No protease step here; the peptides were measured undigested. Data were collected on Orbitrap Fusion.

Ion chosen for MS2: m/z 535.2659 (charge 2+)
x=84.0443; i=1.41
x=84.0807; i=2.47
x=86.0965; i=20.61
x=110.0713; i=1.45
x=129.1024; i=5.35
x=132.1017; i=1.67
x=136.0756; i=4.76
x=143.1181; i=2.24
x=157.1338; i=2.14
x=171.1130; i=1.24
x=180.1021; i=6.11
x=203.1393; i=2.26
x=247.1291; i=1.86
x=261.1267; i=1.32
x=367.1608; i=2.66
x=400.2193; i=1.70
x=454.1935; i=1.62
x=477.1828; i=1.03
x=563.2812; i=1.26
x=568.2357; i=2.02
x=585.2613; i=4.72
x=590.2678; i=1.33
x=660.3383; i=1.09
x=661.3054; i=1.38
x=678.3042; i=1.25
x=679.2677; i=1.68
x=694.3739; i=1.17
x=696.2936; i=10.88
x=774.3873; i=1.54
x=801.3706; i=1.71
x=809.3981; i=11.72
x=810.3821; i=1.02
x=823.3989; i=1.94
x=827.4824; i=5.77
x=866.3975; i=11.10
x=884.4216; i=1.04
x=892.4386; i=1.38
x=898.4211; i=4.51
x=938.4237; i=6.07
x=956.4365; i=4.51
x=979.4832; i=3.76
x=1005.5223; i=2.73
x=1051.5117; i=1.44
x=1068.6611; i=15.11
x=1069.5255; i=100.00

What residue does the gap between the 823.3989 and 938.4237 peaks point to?
The spacing of 115.0248 matches aspartate (D), whose residue mass is 115.0269.

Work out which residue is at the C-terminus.
L/I (leucine or isoleucine).

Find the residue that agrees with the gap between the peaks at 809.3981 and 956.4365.
Gap of 147.0384 observed, consistent with residue mass 147.0354 for methionine (M) with oxidation.

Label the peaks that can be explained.
132.1017  y1 +I
247.1291  y2 +D
694.3739  y6
809.3981  y7 +D
956.4365  y8 +M(+15.99)
261.1267  b2 +LM(+15.99)
660.3383  b6
823.3989  b7 +Y
938.4237  b8 +D
892.4386  y8-CH4SO
1069.5255  prec
400.2193  internal DGKV
84.0807  Imm-K-NH3
86.0965  Imm-L/I
136.0756  Imm-Y

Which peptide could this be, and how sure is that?
  LM(+15.99)DGKVYDI, secure, 99%
Likely co-fragmented peptide: GLPPGDSNQLA, 2+, precursor 534.77. Ions: b2 171.1130, y2 203.1393, y8 801.3706, b9 866.3975, y9 898.4211, b10 979.4832